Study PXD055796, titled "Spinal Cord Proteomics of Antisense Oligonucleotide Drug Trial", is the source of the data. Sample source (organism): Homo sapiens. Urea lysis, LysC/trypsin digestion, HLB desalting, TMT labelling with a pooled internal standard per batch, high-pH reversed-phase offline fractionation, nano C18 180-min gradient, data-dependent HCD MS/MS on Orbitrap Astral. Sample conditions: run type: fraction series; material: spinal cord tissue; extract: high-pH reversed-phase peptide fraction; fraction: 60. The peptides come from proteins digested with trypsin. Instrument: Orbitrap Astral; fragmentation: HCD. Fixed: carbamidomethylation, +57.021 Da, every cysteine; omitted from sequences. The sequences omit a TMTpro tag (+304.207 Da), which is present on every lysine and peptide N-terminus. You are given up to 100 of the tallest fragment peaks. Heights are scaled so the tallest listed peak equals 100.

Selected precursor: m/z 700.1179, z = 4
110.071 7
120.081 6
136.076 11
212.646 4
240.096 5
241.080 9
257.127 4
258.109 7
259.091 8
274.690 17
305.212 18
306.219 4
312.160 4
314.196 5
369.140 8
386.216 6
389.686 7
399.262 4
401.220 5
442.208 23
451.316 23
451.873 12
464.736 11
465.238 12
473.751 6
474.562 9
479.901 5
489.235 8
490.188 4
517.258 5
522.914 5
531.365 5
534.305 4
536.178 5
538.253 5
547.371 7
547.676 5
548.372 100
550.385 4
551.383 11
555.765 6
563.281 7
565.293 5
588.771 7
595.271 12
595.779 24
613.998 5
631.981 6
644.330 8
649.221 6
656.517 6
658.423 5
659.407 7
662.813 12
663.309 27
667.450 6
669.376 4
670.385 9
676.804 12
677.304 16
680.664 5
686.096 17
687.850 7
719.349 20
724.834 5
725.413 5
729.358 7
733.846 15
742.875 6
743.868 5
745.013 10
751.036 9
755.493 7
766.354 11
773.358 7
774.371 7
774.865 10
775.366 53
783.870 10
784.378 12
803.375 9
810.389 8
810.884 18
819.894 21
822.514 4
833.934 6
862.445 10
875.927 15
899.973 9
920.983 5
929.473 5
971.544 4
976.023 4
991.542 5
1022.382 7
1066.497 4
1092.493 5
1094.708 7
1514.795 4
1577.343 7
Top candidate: DLHEEM(ox)NYITAIIEEQPK
ID confidence: 99%
Modifications: oxidation on M6 | Elemental formula: C111[13C]14H199N25[15N]4O40S | Calculated mass: 2796.4501 Da | Backbone bonds with an ion: 9 of 17 | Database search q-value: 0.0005 | Protein: Protein farnesyltransferase/geranylgeranyltransferase type-1 subunit alpha (FNTA, P49354) | Position in protein: 147-164 | Taxon: Homo sapiens | Measured neutral mass: 2796.442 Da | Residues whose order the peaks leave open: D1-H3, I9-T10, A11-I12, I13-Q16
Fragment annotation:
* 110.071 = imm(H)
* 136.076 = imm(Y)
* 274.690 = y2^2
* 305.212 = tag ion
* 451.316 = y1
* 464.736 = b5^2
* 465.238 = b5^2 M+1
* 538.253 = b6^2
* 548.372 = y2
* 595.271 = b7^2
* 659.407 = y3-NH3
* 670.385 = b3
* 676.804 = b8^2
* 677.304 = b8^2 M+1
* 724.834 = b9-NH3^2
* 774.865 = b10-H2O^2
* 775.366 = b10-NH3^2
* 783.870 = b10^2
* 784.378 = b10^2 M+1
* 810.389 = b11-H2O^2
* 810.884 = b11-NH3^2
* 875.927 = b12^2